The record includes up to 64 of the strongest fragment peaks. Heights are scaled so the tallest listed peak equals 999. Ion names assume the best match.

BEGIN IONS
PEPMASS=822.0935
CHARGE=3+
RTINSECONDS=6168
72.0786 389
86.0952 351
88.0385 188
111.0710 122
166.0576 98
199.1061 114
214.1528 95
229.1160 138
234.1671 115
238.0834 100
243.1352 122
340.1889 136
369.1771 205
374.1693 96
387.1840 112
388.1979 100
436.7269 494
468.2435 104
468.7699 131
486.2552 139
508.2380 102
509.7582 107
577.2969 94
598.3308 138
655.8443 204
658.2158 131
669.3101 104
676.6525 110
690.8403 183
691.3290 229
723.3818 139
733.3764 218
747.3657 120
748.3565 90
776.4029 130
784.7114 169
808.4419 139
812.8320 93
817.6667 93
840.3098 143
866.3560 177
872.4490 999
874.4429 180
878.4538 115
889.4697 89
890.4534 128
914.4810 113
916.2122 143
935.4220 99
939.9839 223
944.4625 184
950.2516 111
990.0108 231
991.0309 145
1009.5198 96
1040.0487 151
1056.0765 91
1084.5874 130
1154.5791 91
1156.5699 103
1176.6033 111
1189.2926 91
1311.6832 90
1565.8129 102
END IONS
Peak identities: 388.1979 is y7(2+) | 872.4490 is y8 +P | 436.7269 is y8(2+) | 1084.5874 is y10 +IV | 655.8443 is y12(2+) +PE | 990.0108 is y18(2+) | 387.1840 is b4 | 486.2552 is b5 +V | 1154.5791 is b11 | 598.3308 is y11-H2O(2+) | 369.1771 is b4-H2O | 468.2435 is b5-H2O | 340.1889 is internal PEI | 72.0786 is imm V | 86.0952 is imm L/I | 88.0385 is imm D
Sequence: LGSEVTVVEFAPEIVPSLDGEVR + a sodium ion in place of a proton (+21.982 Da) (site open)
Estimated probability: 0.40
Observed mass: 2463.259 Da

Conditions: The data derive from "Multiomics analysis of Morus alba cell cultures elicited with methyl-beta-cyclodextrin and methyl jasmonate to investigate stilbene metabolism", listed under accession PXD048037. Taxonomy: Morus alba. Recorded for this sample: material: suspension culture cells; extract: total protein, phenol extraction, tryptic digest. Proteins were proteolysed with trypsin. Acquired on 6550 iFunnel Q-TOF LC/MS with CID.